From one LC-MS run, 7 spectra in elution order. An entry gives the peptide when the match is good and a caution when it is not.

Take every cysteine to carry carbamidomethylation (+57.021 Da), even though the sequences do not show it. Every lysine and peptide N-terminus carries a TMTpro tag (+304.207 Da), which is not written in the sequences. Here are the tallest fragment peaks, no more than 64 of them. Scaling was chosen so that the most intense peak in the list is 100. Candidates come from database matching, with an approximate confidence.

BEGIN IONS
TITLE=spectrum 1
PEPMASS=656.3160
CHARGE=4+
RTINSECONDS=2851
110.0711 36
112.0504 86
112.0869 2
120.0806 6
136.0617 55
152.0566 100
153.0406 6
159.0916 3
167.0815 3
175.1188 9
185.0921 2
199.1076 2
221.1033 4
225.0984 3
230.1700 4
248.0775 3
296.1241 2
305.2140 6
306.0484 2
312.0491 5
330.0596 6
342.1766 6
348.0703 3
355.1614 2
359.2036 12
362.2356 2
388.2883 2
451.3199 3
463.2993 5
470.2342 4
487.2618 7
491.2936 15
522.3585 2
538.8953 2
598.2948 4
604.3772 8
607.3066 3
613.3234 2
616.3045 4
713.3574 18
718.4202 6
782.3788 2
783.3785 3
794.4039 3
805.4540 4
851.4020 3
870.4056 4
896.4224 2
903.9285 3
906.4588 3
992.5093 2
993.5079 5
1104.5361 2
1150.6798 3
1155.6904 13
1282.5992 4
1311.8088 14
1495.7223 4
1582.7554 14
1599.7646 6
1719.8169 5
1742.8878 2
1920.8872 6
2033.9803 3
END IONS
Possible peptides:
1) WLNSHSGRPSTTNS(+79.97)PEQPSR (98%)
Calculated monoisotopic mass: 2621.2308 Da
Assignments: {"175.12": "y1", "359.20": "y3", "487.26": "y4", "616.30": "y5", "713.36": "y6", "491.29": "b1", "604.38": "b2", "718.42": "b3", "805.45": "b4", "1742.89": "b13", "342.18": "y3-NH3", "470.23": "y4-NH3", "598.29": "y5-H2O", "782.38": "y7-H3PO4", "896.42": "y8-H3PO4", "1282.60": "y12-H3PO4", "1495.72": "y14-H3PO4", "1582.76": "y15-H3PO4", "1719.82": "y16-H3PO4", "903.93": "y17-H3PO4++", "1920.89": "y18-H3PO4", "2033.98": "y19-H3PO4", "613.32": "b8-NH3++", "906.46": "b14-H3PO4++", "463.30": "a1", "355.16": "int(PEQ)", "110.07": "Imm-H", "112.09": "Imm-R-NH3", "159.09": "Imm-W", "305.21": "cleaved tag"}

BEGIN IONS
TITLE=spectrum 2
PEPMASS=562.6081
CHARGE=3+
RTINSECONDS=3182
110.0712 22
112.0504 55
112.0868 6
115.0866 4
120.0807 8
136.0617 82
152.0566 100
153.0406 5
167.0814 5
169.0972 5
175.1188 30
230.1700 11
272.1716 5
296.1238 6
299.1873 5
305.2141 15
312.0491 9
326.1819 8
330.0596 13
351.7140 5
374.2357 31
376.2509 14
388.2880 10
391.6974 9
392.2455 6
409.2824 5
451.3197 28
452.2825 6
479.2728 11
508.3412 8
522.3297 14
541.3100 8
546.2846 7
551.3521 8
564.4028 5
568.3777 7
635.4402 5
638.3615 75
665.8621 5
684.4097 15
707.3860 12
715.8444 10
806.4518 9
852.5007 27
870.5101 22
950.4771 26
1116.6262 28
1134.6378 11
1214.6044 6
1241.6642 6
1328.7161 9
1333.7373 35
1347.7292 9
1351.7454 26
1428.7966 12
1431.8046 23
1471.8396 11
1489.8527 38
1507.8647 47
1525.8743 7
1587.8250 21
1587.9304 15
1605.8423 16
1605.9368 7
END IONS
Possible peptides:
1) S(+79.97)PGRVS(+79.97)PPTPAR (99%)
Calculated monoisotopic mass: 1684.8024 Da
Assignments: {"175.12": "y1", "541.31": "y5", "638.36": "y6", "1214.60": "y11", "391.70": "b4++", "326.18": "y3-NH3", "707.39": "y7-H3PO4", "806.45": "y8-H3PO4", "1116.63": "y11-H3PO4", "684.41": "b4-H3PO4", "392.25": "b5-H3PO4++", "950.48": "b6-H3PO4", "112.09": "Imm-R-NH3", "305.21": "cleaved tag"}

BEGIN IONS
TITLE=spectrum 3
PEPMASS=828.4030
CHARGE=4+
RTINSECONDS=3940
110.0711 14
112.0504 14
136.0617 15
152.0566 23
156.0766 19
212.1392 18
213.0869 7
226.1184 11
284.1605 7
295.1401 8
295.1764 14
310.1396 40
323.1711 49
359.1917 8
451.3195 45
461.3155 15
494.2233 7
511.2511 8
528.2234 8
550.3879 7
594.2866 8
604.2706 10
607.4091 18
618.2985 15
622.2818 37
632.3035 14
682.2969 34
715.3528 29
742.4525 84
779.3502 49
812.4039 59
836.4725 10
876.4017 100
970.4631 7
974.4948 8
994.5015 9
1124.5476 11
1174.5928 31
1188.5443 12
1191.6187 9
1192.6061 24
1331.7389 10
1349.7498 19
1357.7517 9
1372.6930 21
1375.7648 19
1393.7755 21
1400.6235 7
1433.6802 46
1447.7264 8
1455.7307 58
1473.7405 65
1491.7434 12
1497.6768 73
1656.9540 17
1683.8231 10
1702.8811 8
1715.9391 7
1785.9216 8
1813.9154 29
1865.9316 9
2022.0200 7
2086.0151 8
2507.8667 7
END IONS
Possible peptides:
1) RPTT(+79.97)PGPTPTTPPQPPDPSQPPPGPM(+15.99)QH (75%)
2) RPT(+79.97)TPGPTPTTPPQPPDPSQPPPGPM(+15.99)QH (15%)
Assignments under the best match: {"156.08": "y1", "528.22": "y4", "682.30": "y6", "779.35": "y7", "876.40": "y8", "1188.54": "y11", "1400.62": "y13", "1497.68": "y14", "461.32": "b1", "994.50": "b6", "1192.61": "b8", "1491.74": "b11", "1813.92": "b14", "618.30": "y6-CH4SO", "715.35": "y7-CH4SO", "812.40": "y8-CH4SO", "494.22": "y9-NH3++", "1124.55": "y11-CH4SO", "1433.68": "y14-CH4SO", "742.45": "b4-H3PO4", "1174.59": "b8-H2O", "1372.69": "b10-H2O", "1393.78": "b11-H3PO4", "1473.74": "b11-H2O", "1715.94": "b14-H3PO4", "1785.92": "a14", "213.09": "int(PD)", "226.12": "int(PQ)", "310.14": "int(PPD)", "323.17": "int(PPQ)", "622.28": "int(PPDPSQ)", "632.30": "int(PPQPPD)", "110.07": "Imm-H"}

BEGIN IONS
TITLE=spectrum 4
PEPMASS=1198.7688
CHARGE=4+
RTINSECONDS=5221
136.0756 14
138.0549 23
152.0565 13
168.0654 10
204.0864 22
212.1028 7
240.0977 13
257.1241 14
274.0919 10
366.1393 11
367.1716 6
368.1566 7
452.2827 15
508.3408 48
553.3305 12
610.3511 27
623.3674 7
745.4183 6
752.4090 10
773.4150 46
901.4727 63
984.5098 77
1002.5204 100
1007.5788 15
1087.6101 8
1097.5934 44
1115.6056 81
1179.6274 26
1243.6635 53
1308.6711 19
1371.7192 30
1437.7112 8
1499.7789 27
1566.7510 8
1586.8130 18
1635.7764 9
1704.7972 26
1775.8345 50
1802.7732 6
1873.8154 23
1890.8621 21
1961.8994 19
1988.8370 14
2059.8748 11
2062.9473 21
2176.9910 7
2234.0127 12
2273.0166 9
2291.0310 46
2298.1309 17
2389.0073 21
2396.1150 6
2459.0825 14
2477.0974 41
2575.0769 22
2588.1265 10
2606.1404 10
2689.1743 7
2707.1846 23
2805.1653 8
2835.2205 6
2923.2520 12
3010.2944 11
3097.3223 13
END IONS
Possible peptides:
1) FTGYQTIQQQSSSETEGEGGNTADAS(+79.97)S(+79.97)EEEGDRVEDGK (98%)
Calculated monoisotopic mass: 4791.0479 Da
Assignments: {"508.34": "y2", "623.37": "y3", "752.41": "y4", "1007.58": "y6", "1179.63": "y8", "1308.67": "y9", "1437.71": "y10", "1566.75": "y11", "452.28": "b1", "553.33": "b2", "610.35": "b3", "773.42": "b4", "901.47": "b5", "1002.52": "b6", "1115.61": "b7", "1243.66": "b8", "1371.72": "b9", "1499.78": "b10", "1586.81": "b11", "1635.78": "y12-H3PO4", "1802.77": "y13-H3PO4", "1873.82": "y14-H3PO4", "1988.84": "y15-H3PO4", "2059.87": "y16-H3PO4", "2389.01": "y20-H3PO4", "2575.08": "y22-H3PO4", "2805.17": "y24-H3PO4", "984.51": "b6-H2O", "1097.59": "b7-H2O", "745.42": "a4", "1087.61": "a7", "257.12": "int(QQ)", "136.08": "Imm-Y"}

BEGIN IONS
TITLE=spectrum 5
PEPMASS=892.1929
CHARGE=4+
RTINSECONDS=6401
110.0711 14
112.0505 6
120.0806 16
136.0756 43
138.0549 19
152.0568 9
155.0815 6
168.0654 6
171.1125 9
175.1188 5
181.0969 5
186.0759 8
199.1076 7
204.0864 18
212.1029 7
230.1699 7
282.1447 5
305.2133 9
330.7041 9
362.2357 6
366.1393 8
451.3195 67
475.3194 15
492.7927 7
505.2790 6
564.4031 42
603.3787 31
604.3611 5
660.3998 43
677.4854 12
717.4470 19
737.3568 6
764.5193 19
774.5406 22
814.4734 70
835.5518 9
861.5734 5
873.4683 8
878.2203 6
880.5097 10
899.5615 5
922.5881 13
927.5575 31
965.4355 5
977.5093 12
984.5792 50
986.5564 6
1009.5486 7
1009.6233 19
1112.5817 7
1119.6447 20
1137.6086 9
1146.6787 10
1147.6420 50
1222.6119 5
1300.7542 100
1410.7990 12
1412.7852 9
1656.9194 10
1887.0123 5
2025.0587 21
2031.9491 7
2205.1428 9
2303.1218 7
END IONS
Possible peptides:
1) GLQGPGLGYPTS(+79.97)S(+79.97)TEDLQPGHSSASLIK (45%)
2) GLQGPGLGYPT(+79.97)SS(+79.97)TEDLQPGHSSASLIK (15%)
3) GLQGPGLGYPT(+79.97)S(+79.97)STEDLQPGHSSASLIK (15%)
4) GLQGPGLGYPTSS(+79.97)T(+79.97)EDLQPGHSSASLIK (10%)
5) something else (15%)
Assignments under the best match: {"451.32": "y1", "564.40": "y2", "677.49": "y3", "764.52": "y4", "835.55": "y5", "922.59": "y6", "1009.62": "y7", "1146.68": "y8", "1300.75": "y10", "1656.92": "y13", "1887.01": "y15", "362.24": "b1", "475.32": "b2", "603.38": "b3", "660.40": "b4", "814.47": "b6", "927.56": "b7", "984.58": "b8", "1147.64": "b9", "1410.80": "y11-H2O", "899.56": "a7", "1119.64": "a9", "155.08": "int(GP)", "171.11": "int(GL)", "181.10": "int(PT-H2O)", "199.11": "int(PT)", "212.10": "int(GPG)", "110.07": "Imm-H", "136.08": "Imm-Y", "305.21": "cleaved tag"}

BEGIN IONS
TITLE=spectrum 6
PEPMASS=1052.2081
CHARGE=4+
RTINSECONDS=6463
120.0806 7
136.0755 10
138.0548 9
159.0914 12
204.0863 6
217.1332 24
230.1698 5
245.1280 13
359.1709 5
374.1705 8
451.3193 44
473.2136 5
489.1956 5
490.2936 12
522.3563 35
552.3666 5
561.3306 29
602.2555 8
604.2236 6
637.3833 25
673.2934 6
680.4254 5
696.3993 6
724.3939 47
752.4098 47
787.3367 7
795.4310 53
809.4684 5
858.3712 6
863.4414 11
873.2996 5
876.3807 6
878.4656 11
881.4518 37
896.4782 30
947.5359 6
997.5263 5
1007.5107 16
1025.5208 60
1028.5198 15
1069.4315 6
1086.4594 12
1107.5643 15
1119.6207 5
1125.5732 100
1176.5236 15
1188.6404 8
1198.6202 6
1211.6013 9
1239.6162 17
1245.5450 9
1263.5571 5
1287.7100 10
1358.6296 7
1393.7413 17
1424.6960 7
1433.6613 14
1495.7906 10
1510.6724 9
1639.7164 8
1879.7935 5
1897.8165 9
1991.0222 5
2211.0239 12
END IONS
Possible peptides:
1) GQAYATEWS(+79.97)DDESGNPFGGNEANGGANPFEDDAK (95%)
Calculated monoisotopic mass: 4204.8057 Da
Assignments: {"451.32": "y1", "522.36": "y2", "637.38": "y3", "752.41": "y4", "881.45": "y5", "1028.52": "y6", "1125.57": "y7", "1239.62": "y8", "1424.70": "y11", "2211.02": "y19", "490.29": "b2", "561.33": "b3", "724.39": "b4", "795.43": "b5", "896.48": "b6", "1025.52": "b7", "1211.60": "b8", "863.44": "y5-H2O", "1107.56": "y7-H2O", "878.47": "b6-H2O", "1007.51": "b7-H2O", "1510.67": "b11-H3PO4", "1639.72": "b12-H3PO4", "1897.82": "b15-H3PO4", "696.40": "a4", "997.53": "a7", "217.13": "int(PF-CO)", "245.13": "int(PF)", "359.17": "int(NPF)", "374.17": "int(PFE)", "473.21": "int(PFGGN)", "489.20": "int(PFED)", "602.26": "int(PFGGNE)", "604.22": "int(PFEDD)", "120.08": "Imm-F", "136.08": "Imm-Y", "159.09": "Imm-W"}

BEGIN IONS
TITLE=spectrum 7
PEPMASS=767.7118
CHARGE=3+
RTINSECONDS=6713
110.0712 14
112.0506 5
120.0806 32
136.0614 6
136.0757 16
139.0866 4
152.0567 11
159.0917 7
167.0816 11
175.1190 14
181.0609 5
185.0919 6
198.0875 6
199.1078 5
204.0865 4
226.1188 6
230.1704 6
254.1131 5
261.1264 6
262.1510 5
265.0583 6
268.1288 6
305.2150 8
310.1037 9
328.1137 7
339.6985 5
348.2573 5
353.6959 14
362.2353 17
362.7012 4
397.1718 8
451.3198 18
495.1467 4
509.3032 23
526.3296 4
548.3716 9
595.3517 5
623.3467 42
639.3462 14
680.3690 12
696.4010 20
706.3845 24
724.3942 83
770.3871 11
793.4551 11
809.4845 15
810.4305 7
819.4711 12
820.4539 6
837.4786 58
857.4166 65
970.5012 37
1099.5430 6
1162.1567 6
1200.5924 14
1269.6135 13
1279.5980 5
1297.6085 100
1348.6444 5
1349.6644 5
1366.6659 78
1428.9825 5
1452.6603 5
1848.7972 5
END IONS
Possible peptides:
1) GFNTLPS(+79.97)TEISMYTLSR (98%)
Calculated monoisotopic mass: 2300.1084 Da
Assignments: {"175.12": "y1", "262.15": "y2", "639.35": "y5", "770.39": "y6", "857.42": "y7", "970.50": "y8", "1099.54": "y9", "1200.59": "y10", "362.24": "b1", "509.30": "b2", "623.35": "b3", "724.39": "b4", "837.48": "b5", "1269.61": "y11-H3PO4", "1366.67": "y12-H3PO4", "706.38": "b4-H2O", "819.47": "b5-H2O", "820.45": "b5-NH3", "595.35": "a3", "696.40": "a4", "809.48": "a5", "265.06": "int(PS(+79.97))", "495.15": "int(PS(+79.97)TE)", "120.08": "Imm-F", "136.08": "Imm-Y", "305.22": "cleaved tag"}

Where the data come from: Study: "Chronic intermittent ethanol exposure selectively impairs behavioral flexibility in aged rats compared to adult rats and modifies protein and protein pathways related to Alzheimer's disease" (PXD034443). Species: Rattus norvegicus. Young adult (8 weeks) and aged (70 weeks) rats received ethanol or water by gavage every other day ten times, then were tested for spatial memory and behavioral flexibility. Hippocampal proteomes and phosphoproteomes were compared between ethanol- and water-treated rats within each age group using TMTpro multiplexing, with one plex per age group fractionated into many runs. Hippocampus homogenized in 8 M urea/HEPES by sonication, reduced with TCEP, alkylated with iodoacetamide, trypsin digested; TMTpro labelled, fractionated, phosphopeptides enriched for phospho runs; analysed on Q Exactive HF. Recorded for this sample: material: hippocampus; time: young adult (8 weeks old at start); extract: phosphopeptide enrichment; tmt mix: ethanol gavage and water gavage rats; fraction: 10. The proteins had been digested by trypsin. Instrument of acquisition: Q Exactive HF.